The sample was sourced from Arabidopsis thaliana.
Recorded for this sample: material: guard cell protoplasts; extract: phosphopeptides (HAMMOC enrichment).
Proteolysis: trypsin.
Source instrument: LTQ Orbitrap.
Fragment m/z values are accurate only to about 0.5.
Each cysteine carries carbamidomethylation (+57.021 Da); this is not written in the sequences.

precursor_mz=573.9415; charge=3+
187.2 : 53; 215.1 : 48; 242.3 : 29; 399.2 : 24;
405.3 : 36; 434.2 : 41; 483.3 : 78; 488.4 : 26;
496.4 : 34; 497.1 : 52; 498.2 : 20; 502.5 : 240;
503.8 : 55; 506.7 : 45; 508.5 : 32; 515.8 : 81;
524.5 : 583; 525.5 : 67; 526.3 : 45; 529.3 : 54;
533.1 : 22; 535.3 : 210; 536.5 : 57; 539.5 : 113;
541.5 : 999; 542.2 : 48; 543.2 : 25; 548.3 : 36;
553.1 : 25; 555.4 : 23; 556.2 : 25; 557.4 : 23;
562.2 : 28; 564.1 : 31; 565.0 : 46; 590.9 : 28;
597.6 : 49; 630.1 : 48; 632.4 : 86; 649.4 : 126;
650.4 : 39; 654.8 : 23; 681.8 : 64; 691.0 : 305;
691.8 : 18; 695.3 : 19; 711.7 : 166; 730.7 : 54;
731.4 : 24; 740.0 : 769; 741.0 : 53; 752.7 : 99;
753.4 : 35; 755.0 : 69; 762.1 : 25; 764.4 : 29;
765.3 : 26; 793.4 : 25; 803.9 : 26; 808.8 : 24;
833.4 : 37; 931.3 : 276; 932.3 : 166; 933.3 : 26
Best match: LKGLDIDTAGHHYT[Phospho]V (prob. 95%)
Modified residues: phosphorylation on T14; Chemical formula: C73H115N20O26P; Backbone bonds with an ion: 5 of 14
Labelled peaks: 483.3 is y8 2+; 654.8 is y11 2+ +DID; 740.0 is y13 2+ +GL; 803.9 is y14 2+ +K; 242.3 is b2 +LK; 535.3 is b14 3+; 695.3 is y6-H3PO4; 434.2 is y8-H3PO4 2+; 691.0 is y13-H3PO4 2+; 752.7 is b14-H3PO4 2+; 502.5 is b14-H3PO4 3+; 711.7 is b13 2+ or y12 2+; 541.5 is p-H3PO4 3+